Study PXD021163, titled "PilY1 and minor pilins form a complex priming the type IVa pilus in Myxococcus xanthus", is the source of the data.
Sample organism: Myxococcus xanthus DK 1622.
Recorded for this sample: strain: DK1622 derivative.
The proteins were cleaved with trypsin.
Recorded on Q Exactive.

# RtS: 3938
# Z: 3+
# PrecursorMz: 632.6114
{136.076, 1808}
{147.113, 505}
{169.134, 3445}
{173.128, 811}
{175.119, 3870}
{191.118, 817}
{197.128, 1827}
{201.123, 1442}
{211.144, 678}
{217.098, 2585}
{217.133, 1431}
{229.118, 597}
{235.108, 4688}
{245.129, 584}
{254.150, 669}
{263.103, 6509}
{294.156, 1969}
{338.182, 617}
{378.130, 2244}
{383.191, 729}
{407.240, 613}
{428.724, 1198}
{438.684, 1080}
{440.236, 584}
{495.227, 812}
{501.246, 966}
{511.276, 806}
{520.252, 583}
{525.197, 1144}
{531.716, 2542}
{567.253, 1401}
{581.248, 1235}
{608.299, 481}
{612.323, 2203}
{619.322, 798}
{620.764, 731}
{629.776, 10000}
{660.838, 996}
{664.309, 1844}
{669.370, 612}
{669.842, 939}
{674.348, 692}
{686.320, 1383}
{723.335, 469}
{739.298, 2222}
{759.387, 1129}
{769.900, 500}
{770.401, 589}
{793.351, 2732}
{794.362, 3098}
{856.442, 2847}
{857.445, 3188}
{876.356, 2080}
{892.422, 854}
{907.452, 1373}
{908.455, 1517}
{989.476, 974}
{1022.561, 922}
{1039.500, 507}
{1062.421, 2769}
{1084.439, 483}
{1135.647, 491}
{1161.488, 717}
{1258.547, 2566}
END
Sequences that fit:
1. FDFDIPVGEHGDNYDR | confident, 99%
PTMs: none; Calculated monoisotopic mass: 1894.8122 Da; Precursor mass error: +0.1 ppm; Bond coverage: 9 of 15; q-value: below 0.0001; Measured neutral mass: 1894.812 Da; Order not fixed by the main ion series: F1-D2, F3-D4, G8-E9, G11-D12, N13-D15
Peak annotations:
immonium Y: 136.076
internal PV-CO: 169.134
y1: 175.119
internal PV: 197.128
internal DI-CO: 201.123
internal IP: 211.144
internal DI: 229.118
a2: 235.108
internal PVG: 254.150
b2: 263.103
internal DFD: 378.130
internal PVGE: 383.191
y7++: 438.684
internal PVGEH: 520.252
b4: 525.197
y9++: 531.716
y4: 567.253
y10++: 581.248
y11-H2O++: 620.764
y11++: 629.776
y12++: 686.320
y6: 739.298
y7: 876.356
y9: 1062.421
y10: 1161.488
y11: 1258.547
Looks chimeric with: VGHIGLYRDPETLSPVEYYYR (4+, m/z 632.57): b3 294.156, y2 338.182, b4 407.240, y3 501.246, y4 664.309, y5 793.351, y6 892.422, y7 989.476